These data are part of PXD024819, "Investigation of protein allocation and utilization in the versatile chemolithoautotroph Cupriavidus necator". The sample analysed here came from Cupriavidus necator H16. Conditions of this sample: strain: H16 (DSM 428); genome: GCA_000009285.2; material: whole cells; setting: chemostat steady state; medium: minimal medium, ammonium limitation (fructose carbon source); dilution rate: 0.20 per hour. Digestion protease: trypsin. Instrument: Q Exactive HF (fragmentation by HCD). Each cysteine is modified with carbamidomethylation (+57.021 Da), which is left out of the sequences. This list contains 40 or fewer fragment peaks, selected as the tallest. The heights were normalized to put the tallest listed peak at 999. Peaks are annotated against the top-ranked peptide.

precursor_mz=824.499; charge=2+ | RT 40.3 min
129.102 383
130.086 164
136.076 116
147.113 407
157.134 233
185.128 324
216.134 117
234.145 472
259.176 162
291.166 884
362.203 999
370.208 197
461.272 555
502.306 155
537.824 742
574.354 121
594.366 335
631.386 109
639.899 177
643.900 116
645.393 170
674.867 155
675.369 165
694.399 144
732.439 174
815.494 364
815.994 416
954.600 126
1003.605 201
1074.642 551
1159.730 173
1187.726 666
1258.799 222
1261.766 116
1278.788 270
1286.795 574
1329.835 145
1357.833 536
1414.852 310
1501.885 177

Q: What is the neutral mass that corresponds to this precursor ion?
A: 1646.983 Da = 2 × (m/z − 1.00728).

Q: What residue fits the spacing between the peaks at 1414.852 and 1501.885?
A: gap=87.033; residue=serine (S); residue mass=87.032

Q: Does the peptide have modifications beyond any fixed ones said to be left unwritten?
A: No reportable modification.

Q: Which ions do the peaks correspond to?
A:
147.113 → y1
234.145 → y2
291.166 → y3
362.203 → y4
461.272 → y5
574.354 → y6
645.393 → y7
954.600 → y10
1278.788 → y13
639.899 → y13++
732.439 → y15++
185.128 → b2
370.208 → b4
694.399 → b7
1003.605 → b10
502.306 → b10++
1074.642 → b11
537.824 → b11++
1187.726 → b12
594.366 → b12++
1286.795 → b13
643.900 → b13++
1357.833 → b14
1414.852 → b15
1501.885 → b16
129.102 → y1-H2O
130.086 → y1-NH3
216.134 → y2-H2O
1261.766 → y13-NH3
631.386 → y13-NH3++
157.134 → a2
1159.730 → a12
1258.799 → a13
1329.835 → a14
815.494 → prec-H2O++
815.994 → prec-H2O++ isotope

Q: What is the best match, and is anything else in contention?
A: ALGQPARPLVAIVAGSK (0.99)

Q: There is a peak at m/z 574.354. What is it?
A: The peak at m/z 574.354 comes from y6, that is, the last 6 residues (IVAGSK), charge 1+.

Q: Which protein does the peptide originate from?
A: Phosphoglycerate kinase, chromosomal (cbbKC, P50319), residues 198 to 214 (shared; other genes: 2).

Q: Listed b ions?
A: b2, b4, b7, b10, b11, b12, b13, b14, b15 and b16.